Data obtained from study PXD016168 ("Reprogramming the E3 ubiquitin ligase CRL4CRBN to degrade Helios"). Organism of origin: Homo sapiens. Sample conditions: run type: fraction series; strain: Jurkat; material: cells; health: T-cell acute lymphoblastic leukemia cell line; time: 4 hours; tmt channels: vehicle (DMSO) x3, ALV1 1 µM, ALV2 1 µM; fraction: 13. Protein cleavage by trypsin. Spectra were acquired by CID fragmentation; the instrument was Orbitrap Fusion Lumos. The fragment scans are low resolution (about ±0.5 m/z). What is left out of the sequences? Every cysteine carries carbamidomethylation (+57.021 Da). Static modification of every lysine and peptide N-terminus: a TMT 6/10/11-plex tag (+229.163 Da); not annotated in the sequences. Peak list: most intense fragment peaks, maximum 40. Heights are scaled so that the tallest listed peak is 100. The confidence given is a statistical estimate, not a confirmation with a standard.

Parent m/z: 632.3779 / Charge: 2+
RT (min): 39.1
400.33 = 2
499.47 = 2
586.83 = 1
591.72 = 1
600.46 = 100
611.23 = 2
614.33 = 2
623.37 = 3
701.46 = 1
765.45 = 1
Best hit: GVLGM(+15.99)ANK
Estimated confidence: tentative
Precursor neutral mass: 1262.741 Da
Matched peaks: p-H2O^2+ 623.37